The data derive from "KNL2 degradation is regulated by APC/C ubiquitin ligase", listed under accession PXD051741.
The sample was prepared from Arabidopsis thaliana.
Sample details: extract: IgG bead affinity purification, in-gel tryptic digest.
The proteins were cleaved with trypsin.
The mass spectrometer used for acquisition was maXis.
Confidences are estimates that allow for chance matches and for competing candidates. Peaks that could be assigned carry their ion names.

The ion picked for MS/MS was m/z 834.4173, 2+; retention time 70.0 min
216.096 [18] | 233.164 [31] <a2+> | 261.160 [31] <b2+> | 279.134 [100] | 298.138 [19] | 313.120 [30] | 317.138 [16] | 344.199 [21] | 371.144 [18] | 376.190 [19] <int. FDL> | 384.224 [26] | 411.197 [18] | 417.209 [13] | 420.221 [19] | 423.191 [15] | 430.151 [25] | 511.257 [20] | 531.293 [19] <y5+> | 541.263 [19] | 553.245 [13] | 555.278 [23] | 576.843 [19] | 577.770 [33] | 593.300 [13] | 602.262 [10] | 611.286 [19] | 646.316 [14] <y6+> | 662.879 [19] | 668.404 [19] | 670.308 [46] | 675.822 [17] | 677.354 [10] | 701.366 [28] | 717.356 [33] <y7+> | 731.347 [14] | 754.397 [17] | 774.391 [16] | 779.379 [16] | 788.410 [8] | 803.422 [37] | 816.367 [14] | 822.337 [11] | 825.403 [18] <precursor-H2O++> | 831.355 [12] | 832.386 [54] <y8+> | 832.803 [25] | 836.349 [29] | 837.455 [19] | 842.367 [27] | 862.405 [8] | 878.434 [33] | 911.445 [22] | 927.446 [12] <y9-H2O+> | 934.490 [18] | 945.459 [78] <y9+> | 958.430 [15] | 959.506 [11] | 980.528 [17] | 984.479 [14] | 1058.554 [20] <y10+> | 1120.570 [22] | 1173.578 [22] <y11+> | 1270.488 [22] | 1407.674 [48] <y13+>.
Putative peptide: LFSFDLLDADGGEIR
Certainty: 99%
Modified residues: none | Elemental formula: C75H114N18O25 | Calculated mass: 1666.8203 Da | Error: -0.1 ppm | Bond coverage: 8 of 14 | Neutral mass: 1666.820 Da